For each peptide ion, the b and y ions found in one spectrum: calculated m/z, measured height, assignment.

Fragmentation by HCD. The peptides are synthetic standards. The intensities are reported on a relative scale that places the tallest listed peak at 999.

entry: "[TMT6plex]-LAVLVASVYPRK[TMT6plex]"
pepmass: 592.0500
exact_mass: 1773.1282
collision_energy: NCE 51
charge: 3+
mz: [315.218, 343.254, 376.276, 414.291, 446.284, 513.360, 525.319, 532.377, 574.853, 626.444, 629.430, 725.512, 792.493, 796.549, 883.581, 891.561, 978.593, 1049.630, 1148.699, 1261.783, 1360.851, 1431.889]
intensity: [30, 509, 500, 889, 10, 999, 20, 10, 10, 889, 90, 280, 60, 140, 40, 30, 60, 130, 80, 90, 10, 10]
ann: ["y3^2+", "b1", "y1", "b2", "y5^2+", "b3", "y7^2+", "y2", "y8^2+", "b4", "y3", "b5", "y4", "b6", "b7", "y5", "y6", "y7", "y8", "y9", "y10", "y11"]

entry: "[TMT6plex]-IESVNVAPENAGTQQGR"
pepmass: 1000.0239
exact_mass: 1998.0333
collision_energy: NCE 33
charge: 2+
mz: [175.119, 232.140, 343.254, 360.199, 472.297, 488.258, 529.255, 559.329, 589.305, 646.327, 658.397, 717.364, 772.440, 831.407, 871.509, 942.546, 960.449, 1057.502, 1128.539, 1168.641, 1227.608, 1282.684, 1341.651, 1353.721, 1440.719, 1511.790, 1527.751, 1656.794]
intensity: [110, 70, 470, 60, 609, 70, 30, 519, 30, 100, 450, 100, 809, 270, 799, 969, 20, 999, 689, 80, 220, 50, 370, 60, 130, 20, 210, 200]
ann: ["y1", "y2", "b1", "y3", "b2", "y4", "y10^2+", "b3", "y5", "y6", "b4", "y7", "b5", "y8", "b6", "b7", "y9", "y10", "y11", "b9", "y12", "b10", "y13", "b11", "y14", "b13", "y15", "y16"]

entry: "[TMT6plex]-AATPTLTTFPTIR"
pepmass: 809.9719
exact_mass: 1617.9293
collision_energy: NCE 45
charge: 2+
mz: [175.119, 288.203, 301.207, 372.244, 389.251, 473.292, 486.303, 570.345, 633.372, 671.393, 734.420, 784.477, 835.467, 885.524, 948.551, 986.572, 1049.599, 1146.652, 1318.737]
intensity: [599, 110, 999, 799, 20, 629, 220, 10, 100, 330, 40, 90, 30, 40, 30, 10, 20, 50, 10]
ann: ["y1", "y2", "b1", "b2", "y3", "b3", "y4", "b4", "y5", "b5", "y6", "b6", "y7", "b7", "y8", "b8", "y9", "y10", "y12"]

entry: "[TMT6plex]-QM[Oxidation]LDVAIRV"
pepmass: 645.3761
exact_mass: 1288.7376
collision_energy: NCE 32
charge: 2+
mz: [274.187, 358.229, 387.271, 458.309, 505.264, 557.377, 586.837, 618.348, 672.404, 733.375, 785.488, 832.444, 903.481, 932.523, 1016.565]
intensity: [40, 210, 30, 150, 40, 999, 350, 40, 50, 509, 80, 80, 150, 50, 80]
ann: ["y2", "b1", "y3", "y4", "b2", "y5", "b8^2+", "b3", "y6", "b4", "y7", "b5", "b6", "y8", "b7"]